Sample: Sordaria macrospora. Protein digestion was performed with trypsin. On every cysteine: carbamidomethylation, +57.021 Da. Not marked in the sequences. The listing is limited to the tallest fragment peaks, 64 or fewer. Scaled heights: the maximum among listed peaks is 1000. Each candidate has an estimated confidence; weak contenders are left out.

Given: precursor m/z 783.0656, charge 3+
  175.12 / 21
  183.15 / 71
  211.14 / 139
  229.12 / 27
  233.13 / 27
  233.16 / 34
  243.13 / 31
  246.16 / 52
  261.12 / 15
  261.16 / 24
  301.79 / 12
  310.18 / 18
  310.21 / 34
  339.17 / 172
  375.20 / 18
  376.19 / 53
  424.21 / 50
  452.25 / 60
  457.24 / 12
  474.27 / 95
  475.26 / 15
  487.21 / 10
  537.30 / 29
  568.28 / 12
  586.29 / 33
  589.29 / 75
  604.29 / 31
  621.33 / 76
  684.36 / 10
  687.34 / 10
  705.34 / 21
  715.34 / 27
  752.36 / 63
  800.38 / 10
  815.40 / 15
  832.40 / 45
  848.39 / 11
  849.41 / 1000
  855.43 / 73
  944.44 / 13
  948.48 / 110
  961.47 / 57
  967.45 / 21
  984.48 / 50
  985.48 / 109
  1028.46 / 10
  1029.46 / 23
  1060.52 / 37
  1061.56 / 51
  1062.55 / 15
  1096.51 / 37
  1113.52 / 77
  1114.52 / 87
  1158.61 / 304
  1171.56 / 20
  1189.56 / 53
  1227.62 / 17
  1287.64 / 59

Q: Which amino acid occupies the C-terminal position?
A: Residue: arginine (R).

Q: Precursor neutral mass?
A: The calculation (m/z − 1.00728) × 3 returns 2346.175 Da.

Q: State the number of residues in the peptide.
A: A total of 20 residues.

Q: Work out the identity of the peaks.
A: 175.12 y1 | 183.15 int PL-28 | 211.14 int PL | 229.12 int VE | 233.13 int PY-28 | 233.16 a2 | 246.16 y2 | 261.12 int PY | 261.16 b2 | 310.21 int PLV | 375.20 y3 | 376.19 b3 | 457.24 b4-18 | 474.27 y4 | 475.26 b4 | 487.21 int ETQQ | 586.29 b5-18 | 589.29 y5 | 604.29 b5 | 687.34 b6-18 | 705.34 b6 | 752.36 y6 | 815.40 b7-18 | 832.40 y7-17 | 849.41 y7 | 944.44 b8-17 | 948.48 y8 | 961.47 b8 | 1060.52 b9 | 1061.56 y9 | 1158.61 y10 | 1171.56 b10-18 | 1189.56 b10 | 1287.64 y11

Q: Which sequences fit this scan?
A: IFDVETQQVEPLVPYDVEAR - almost certain